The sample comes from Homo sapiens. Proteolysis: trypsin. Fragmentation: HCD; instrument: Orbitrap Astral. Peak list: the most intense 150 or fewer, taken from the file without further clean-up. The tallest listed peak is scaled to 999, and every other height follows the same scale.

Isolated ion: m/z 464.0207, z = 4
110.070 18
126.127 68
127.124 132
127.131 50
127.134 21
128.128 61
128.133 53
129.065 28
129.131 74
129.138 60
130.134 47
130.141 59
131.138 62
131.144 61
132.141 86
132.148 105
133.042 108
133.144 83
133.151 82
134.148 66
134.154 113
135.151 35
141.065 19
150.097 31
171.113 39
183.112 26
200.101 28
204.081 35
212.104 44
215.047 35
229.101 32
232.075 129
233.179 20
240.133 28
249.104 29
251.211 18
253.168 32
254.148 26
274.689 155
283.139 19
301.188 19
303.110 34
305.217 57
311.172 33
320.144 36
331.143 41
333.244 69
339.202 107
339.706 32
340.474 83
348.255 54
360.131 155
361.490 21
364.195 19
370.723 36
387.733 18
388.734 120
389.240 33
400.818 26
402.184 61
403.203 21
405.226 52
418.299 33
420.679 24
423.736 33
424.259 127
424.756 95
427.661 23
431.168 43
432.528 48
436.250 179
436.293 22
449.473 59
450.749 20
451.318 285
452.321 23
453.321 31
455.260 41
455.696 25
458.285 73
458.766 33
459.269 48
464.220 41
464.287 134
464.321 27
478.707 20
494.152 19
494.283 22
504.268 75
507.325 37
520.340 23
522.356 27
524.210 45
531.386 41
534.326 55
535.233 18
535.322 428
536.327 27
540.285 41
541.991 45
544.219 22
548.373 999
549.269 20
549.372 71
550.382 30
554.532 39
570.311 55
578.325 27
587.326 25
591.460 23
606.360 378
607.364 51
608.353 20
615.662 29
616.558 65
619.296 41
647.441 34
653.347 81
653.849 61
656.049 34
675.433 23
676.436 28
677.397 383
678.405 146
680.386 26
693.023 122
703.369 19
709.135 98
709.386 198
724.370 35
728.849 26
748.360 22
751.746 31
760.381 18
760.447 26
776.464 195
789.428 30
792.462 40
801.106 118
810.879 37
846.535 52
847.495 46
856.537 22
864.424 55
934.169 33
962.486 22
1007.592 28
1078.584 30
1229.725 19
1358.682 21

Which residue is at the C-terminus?
K (lysine).

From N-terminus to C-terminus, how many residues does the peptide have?
A total of 12 residues.

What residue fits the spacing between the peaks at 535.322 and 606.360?
Gap of 71.038 observed, consistent with residue mass 71.037 for alanine (A).

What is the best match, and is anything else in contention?
(+304.21)-MVAAVAC(+57.02)AQVPK(+304.21)
Match confidence: very strong

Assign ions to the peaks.
reporter ion at 126.127, reporter ion at 127.124, reporter ion at 127.131, reporter ion at 127.134, reporter ion at 128.128, reporter ion at 128.133, reporter ion at 129.131, reporter ion at 129.138, reporter ion at 130.134, reporter ion at 130.141, reporter ion at 131.138, reporter ion at 131.144, reporter ion at 132.141, reporter ion at 132.148, immonium C(cam) at 133.042, reporter ion at 133.144, reporter ion at 133.151, reporter ion at 134.148, reporter ion at 134.154, reporter ion at 135.151, internal VA at 171.113, internal AQ at 200.101, internal AC(+57.02)-CO at 204.081, internal AC(+57.02) at 232.075, y2(2+) at 274.689, internal AC(+57.02)A at 303.110, internal VAC(+57.02) at 331.143, internal C(+57.02)AQ at 360.131, internal AC(+57.02)AQ at 431.168, b1 at 436.250, y1 at 451.318, y1+i at 452.321, a2 at 507.325, b2 at 535.322, b2+i at 536.327, y2 at 548.373, y2+i at 549.372, b3 at 606.360, b3+i at 607.364, y3 at 647.441, b4 at 677.397, b4+i at 678.405, b5 at 776.464, y5 at 846.535, b6 at 847.495

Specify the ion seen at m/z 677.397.
The peak at m/z 677.397 is assigned to b4, which represents the first 4 residues (MVAA), charge 1+.

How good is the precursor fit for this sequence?
The error is -1.2 ppm, given a calculated m/z of 464.0213.

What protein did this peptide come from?
Methylcrotonoyl-CoA carboxylase beta chain, mitochondrial (MCCC2, Q9HCC0), residues 425 to 436.